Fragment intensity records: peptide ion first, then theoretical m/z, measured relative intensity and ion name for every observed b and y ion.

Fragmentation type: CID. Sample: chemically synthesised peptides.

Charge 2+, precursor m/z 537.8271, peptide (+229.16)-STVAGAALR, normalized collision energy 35
- 175.119(25.0) y1
- 288.203(3.0) y2
- 317.202(13.0) b1
- 359.240(22.0) y3
- 418.250(16.0) b2
- 430.277(4.0) y4
- 487.299(14.0) y5
- 517.318(33.0) b3
- 558.336(26.0) y6
- 588.355(18.0) b4
- 645.377(31.0) b5
- 657.404(20.0) y7
- 716.414(47.0) b6
- 758.452(34.0) y8
- 787.451(100.0) b7
- 900.535(48.0) b8

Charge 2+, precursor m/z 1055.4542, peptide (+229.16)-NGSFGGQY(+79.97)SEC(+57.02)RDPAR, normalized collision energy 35
- 343.209(68.0) y3
- 344.213(12.0) b1
- 401.235(3.0) b2
- 458.236(4.0) y4
- 488.267(5.0) b3
- 614.337(2.0) y5
- 617.240(1.0) y9^2+
- 635.335(7.0) b4
- 692.357(4.0) b5
- 749.378(3.0) b6
- 774.368(13.0) y6
- 826.840(2.0) b12^2+
- 877.437(7.0) b7
- 884.353(10.0) b13^2+
- 903.410(2.0) y7
- 932.880(2.0) b14^2+
- 968.398(9.0) b15^2+
- 990.442(6.0) y8
- 1120.466(5.0) b8
- 1207.498(1.0) b9
- 1233.472(3.0) y9
- 1336.541(12.0) b10
- 1361.530(2.0) y10
- 1418.552(5.0) y11
- 1475.573(8.0) y12
- 1496.572(2.0) b11
- 1622.642(3.0) y13
- 1652.673(7.0) b12
- 1709.674(2.0) y14
- 1766.695(6.0) y15
- 1767.700(100.0) b13
- 1935.789(2.0) b15

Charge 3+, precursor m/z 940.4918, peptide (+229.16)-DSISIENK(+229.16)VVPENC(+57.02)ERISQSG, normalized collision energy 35
- 345.197(8.0) b1
- 432.229(6.0) b2
- 545.313(7.0) b3
- 632.345(8.0) b4
- 638.783(3.0) y11^2+
- 647.347(11.0) y6
- 673.390(38.0) b8^2+
- 722.924(69.0) b9^2+
- 745.429(6.0) b5
- 772.458(81.0) b10^2+
- 776.390(2.0) y7
- 820.985(2.0) b11^2+
- 874.472(15.0) b6
- 885.506(13.0) b12^2+
- 916.480(4.0) y14^2+
- 973.502(25.0) y15^2+
- 988.515(5.0) b7
- 1022.543(2.0) b14^2+
- 1038.023(7.0) y16^2+
- 1050.463(17.0) y9
- 1087.064(7.0) b15^2+
- 1094.565(5.0) y17^2+
- 1138.081(16.0) y18^2+
- 1165.115(1.0) b16^2+
- 1179.506(3.0) y10
- 1194.623(6.0) y19^2+
- 1221.657(1.0) b17^2+
- 1238.139(26.0) y20^2+
- 1276.559(100.0) y11
- 1345.773(2.0) b8
- 1375.627(19.0) y12
- 1444.841(3.0) b9
- 1474.695(7.0) y13
- 1543.910(5.0) b10